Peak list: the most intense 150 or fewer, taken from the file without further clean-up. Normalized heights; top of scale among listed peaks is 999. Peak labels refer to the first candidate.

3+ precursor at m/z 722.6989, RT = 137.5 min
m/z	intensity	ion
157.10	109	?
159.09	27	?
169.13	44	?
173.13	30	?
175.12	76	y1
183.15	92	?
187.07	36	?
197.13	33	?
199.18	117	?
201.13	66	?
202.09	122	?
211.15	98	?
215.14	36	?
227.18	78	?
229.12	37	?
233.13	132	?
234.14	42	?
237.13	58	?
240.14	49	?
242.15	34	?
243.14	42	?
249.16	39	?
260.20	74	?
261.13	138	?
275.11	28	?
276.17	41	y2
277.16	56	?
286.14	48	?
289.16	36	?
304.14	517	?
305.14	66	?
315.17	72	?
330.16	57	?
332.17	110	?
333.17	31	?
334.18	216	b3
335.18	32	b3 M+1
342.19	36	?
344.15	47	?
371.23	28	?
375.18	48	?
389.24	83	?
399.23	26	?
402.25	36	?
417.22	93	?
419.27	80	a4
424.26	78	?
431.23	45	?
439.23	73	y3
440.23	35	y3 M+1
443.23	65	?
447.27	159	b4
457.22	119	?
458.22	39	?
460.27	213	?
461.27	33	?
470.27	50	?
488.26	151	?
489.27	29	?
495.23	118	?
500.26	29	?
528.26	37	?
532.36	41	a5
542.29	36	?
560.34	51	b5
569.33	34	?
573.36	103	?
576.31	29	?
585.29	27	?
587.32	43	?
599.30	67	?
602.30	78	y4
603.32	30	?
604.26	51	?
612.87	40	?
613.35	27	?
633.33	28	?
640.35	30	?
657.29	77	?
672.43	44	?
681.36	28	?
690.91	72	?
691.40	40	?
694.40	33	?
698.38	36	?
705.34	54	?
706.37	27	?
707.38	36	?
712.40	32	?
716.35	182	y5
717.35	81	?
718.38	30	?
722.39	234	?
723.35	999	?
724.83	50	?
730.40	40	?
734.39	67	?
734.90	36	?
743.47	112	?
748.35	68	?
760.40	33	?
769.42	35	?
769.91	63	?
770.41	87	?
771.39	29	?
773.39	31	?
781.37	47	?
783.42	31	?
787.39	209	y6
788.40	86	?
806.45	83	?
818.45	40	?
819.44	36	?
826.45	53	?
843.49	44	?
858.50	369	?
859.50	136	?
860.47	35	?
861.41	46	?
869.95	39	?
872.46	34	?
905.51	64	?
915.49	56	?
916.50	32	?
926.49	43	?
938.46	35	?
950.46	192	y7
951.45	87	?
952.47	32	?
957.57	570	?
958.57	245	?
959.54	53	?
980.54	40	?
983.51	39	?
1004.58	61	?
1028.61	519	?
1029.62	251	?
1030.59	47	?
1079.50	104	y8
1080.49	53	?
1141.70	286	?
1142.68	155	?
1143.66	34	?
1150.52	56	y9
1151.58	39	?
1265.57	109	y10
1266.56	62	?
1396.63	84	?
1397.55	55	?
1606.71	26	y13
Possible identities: {"IGYLIPLMDAEYANYYTR": "very likely, 90%"}
Mods: none; Chemical formula: C101H148N22O29S; Calculated monoisotopic mass: 2165.0503 Da; Mass error: +11.3 ppm; Intensity explained: 14%; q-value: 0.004; From protein: Splicing factor 3B subunit 1 (SF3B1, O75533); Taxon: Homo sapiens

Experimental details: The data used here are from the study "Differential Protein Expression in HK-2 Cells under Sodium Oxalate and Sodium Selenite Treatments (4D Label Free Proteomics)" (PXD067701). This one is from Homo sapiens. Cleaved with trypsin. The instrument in this experiment was Q Exactive; ions were fragmented by HCD.